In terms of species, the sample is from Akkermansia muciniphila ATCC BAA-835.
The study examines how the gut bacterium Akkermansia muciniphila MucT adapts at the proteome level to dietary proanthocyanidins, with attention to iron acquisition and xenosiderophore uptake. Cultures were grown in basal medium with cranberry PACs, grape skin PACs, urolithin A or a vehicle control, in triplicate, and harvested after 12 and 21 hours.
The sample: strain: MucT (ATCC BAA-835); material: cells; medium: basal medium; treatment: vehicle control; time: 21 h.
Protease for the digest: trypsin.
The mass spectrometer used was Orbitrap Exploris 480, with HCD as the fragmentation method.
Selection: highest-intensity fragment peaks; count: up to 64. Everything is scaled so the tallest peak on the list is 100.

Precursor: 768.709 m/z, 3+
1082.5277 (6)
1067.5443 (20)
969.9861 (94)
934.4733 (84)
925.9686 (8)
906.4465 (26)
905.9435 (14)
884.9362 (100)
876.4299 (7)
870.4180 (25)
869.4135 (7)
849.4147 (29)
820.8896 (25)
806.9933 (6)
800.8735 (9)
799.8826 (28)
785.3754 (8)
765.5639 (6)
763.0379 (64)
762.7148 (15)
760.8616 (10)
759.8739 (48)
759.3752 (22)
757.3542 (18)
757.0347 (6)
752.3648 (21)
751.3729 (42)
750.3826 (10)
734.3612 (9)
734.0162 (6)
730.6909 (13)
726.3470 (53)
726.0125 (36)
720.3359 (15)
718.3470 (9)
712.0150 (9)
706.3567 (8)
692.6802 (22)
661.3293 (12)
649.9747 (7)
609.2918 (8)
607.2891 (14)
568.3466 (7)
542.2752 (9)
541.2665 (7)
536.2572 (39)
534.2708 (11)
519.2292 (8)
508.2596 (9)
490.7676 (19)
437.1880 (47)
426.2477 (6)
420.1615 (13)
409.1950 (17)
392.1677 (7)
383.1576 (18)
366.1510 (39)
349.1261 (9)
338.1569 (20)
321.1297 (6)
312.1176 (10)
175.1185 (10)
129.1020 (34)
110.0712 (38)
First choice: NGGHAVAVYNPEDETGRSFRK - highly likely
Modifications: none
Matched intensity: 59%
Bonds covered: 11 of 20
Residues whose order the peaks leave open: P11-D13, T15-K21
Ion assignments:
426.2477: y7++
490.7676: y8++
661.3293: y11++
718.3470: y12++
799.8826: y13++
849.4147: y14++
884.9362: y15++
934.4733: y16++
969.9861: y17++
692.6802: y18+++
730.6909: y20+++
366.1510: b4
437.1880: b5
536.2572: b6
607.2891: b7
706.3567: b8
869.4135: b9
129.1020: y1-H2O
876.4299: y15-NH3++
349.1261: b4-NH3
420.1615: b5-NH3
519.2292: b6-NH3
338.1569: a4
409.1950: a5
508.2596: a6
762.7148: parent-H2O+++
763.0379: parent-NH3+++
110.0712: imm H